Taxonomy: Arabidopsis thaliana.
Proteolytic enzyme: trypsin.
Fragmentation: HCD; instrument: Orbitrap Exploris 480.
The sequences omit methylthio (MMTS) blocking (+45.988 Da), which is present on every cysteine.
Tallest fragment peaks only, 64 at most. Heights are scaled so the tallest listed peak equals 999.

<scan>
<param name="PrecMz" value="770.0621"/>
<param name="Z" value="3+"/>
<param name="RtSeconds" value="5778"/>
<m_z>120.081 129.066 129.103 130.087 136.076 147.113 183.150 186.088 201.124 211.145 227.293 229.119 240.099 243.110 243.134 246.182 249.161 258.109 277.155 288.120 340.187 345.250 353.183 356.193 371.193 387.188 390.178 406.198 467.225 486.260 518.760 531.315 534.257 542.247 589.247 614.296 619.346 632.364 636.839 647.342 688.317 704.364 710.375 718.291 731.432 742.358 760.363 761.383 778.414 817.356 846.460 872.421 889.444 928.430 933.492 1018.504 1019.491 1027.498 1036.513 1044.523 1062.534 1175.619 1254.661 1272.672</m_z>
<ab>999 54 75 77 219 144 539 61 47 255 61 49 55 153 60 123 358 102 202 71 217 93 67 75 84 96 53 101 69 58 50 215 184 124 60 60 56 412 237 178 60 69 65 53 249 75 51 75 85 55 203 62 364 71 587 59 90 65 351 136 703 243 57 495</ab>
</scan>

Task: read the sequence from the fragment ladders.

The precursor ion at m/z 770.0621 carries charge 3+, so its neutral mass is 2307.164 Da.

From the C-terminus, the y series, with water plus one proton (19.018) as its origin:
y1 147.113: +128.095 = K
y2 246.182: +99.069 = V
y3 345.250: +99.068 = V
y ion 531.315: +186.065 = a gap (could be W, or A + D, or E + G, in either order)
y ion 632.364: +101.049 = T
y ion 731.432: +99.068 = V
y ion 846.460: +115.028 = D
y ion 933.492: +87.032 = S
y ion 1062.534: +129.042 = E
y ion 1175.619: +113.085 = L/I
y ion 1272.672: +97.053 = P
Last y -> MH+ (whole peptide): 1035.50 = a stretch that the mass alone does not identify

b series | from N-terminus | start H+ (1.007):
b2 277.155: +276.148 = a gap (could be L/I + Y, in either order)
b3 406.198: +129.043 = E
b4 534.257: +128.059 = Q
b5 647.342: +113.085 = L/I
b6 704.364: +57.022 = G
b7 761.383: +57.019 = G
b8 889.444: +128.061 = Q
b9 1036.513: +147.069 = F

Putting the steps together: <276.148>EQLGGQFPLESDVT<186.065>VVK. This is not a full sequence. Mass does not tell L from I, so L stands for either.

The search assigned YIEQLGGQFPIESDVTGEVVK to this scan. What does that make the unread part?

276.148: YI, 276.147 by calculation
186.065: GE, 186.064 by calculation
Its calculated mass is 2307.163 Da, and the precursor gives 2307.164.

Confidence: 99%
Fragment assignments:
  120.081 immonium F
  1062.534 y(10)+
  933.492 y(9)+
  183.150 int PI-CO
  1272.672 y(12)+
  632.364 y(6)+
  889.444 b(8)+
  249.161 a(2)+
  1036.513 b(9)+
  211.145 int PI
  731.432 y(7)+
  1175.619 y(11)+
  636.839 y(12)++
  136.076 immonium Y
  340.187 int PIE
  531.315 y(5)+
  846.460 y(8)+
  277.155 b(2)+
  534.257 b(4)+
  647.342 b(5)+
  243.110 int GGQ
  147.113 y(1)+
  1044.523 y(10)-H2O+
  542.247 int PIESD
  246.182 y(2)+
  258.109 int EQ
  406.198 b(3)+
  387.188 int VTGE
  345.250 y(3)+
  1019.491 b(9)-NH3+
  371.193 int IEQ
  130.087 y(1)-NH3+
  761.383 b(7)+
  129.103 y(1)-H2O+
  356.193 int QLGG
  288.120 int TGE
  704.364 b(6)+
  353.183 int IEQ-H2O
  710.375 y(13)++
  872.421 b(8)-NH3+
  186.088 int GQ
  243.134 int IE
  1018.504 b(9)-H2O+
  1254.661 y(12)-H2O+
  619.346 a(5)+
  240.099 int EQ-H2O
  390.178 int GGQF
  229.119 int EV
  201.124 int VT